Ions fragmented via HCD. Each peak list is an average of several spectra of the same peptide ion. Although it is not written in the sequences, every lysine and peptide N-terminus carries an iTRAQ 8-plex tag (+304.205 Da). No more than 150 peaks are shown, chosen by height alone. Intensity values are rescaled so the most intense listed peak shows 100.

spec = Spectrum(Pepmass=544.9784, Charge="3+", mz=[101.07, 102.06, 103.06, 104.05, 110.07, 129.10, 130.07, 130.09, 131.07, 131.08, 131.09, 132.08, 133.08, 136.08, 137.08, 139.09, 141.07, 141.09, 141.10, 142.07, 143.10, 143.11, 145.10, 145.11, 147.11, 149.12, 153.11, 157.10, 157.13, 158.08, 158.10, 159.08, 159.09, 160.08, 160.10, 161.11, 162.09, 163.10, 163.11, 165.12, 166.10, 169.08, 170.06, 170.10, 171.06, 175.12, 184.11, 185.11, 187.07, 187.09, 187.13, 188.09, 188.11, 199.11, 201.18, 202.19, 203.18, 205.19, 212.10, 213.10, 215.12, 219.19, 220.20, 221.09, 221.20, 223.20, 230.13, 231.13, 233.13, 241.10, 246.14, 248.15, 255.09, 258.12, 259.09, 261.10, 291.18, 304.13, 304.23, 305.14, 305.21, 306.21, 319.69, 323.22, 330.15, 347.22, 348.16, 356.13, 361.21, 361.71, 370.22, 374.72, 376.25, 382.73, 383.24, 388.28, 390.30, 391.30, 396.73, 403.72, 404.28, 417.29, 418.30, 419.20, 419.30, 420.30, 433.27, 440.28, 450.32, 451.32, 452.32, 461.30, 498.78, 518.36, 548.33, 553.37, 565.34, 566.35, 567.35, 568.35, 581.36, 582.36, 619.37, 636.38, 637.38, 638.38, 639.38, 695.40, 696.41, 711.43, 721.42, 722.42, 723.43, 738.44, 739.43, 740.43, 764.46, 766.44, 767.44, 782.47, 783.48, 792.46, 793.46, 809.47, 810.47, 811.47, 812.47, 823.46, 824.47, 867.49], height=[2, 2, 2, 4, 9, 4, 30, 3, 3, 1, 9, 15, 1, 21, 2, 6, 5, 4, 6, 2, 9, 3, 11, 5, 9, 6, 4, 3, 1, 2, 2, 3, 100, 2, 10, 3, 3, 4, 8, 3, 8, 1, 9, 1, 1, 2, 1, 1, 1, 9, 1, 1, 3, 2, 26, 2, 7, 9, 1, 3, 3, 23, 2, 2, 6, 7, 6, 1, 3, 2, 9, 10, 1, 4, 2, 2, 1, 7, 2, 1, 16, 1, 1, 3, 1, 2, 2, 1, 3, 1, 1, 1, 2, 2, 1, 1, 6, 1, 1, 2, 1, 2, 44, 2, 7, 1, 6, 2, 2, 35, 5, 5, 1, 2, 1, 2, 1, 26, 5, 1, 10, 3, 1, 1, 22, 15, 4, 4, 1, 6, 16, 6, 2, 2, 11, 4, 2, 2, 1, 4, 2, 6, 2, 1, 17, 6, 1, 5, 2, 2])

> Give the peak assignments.
| m/z | ion |
|---|---|
| 451.32 | y1 +K |
| 566.35 | y2 +D |
| 637.38 | y3 +A |
| 823.46 | y4 +W |
| 418.30 | b1 +I |
| 581.36 | b2 +Y |
| 739.43 | b4 +GT |
| 810.47 | b5 +A |
| 548.33 | y2-H2O |
| 619.37 | y3-H2O |
| 403.72 | y4-NH3^2+ |
| 721.42 | b4-H2O |
| 792.46 | b5-H2O |
| 390.30 | a1 |
| 553.37 | a2 |
| 711.43 | a4 |
| 782.47 | a5 |
| 131.08 | internal-GT-CO |
| 141.07 | internal-GT-H2O |
| 159.08 | internal-GT |
| 187.07 | internal-AD |
| 221.09 | internal-YG |
| 230.13 | internal-AW-CO |
| 258.12 | internal-AW |
| 136.08 | imm(Y) |
| 159.09 | imm(W) |
| 305.21 | cleaved tag |
| 137.08 | imm(Y) M+1 |
| 160.10 | imm(W) M+1 |
| 231.13 | internal-AW-CO M+1 |
| 306.21 | cleaved tag M+1 |
| 391.30 | a1 M+1 |
| 419.30 | b1 M+1 |
| 420.30 | b1 M+2 |
| 452.32 | y1 M+1 |
| 567.35 | y2 M+1 |
| 568.35 | y2 M+2 |
| 582.36 | b2 M+1 |
| 638.38 | y3 M+1 |
| 639.38 | y3 M+2 |
| 722.42 | b4-H2O M+1 |
| 723.43 | b4-H2O M+2 |
| 740.43 | b4 M+1 |
| 783.48 | a5 M+1 |
| 793.46 | b5-H2O M+1 |
| 811.47 | b5 M+1 |
| 812.47 | b5 M+2 |
| 824.47 | y4 M+1 |

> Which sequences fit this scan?
IYGTAWADK [very strong, 99%]

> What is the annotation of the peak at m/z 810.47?
m/z 810.47, ion b5, the first 5 residues (IYGTA), charge 1+.

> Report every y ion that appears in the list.
y1, y2, y3 and y4.

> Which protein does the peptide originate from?
Threonine--tRNA ligase (thrS, P0A8M3), residues 218 to 226.

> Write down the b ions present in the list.
b1, b2, b4 and b5.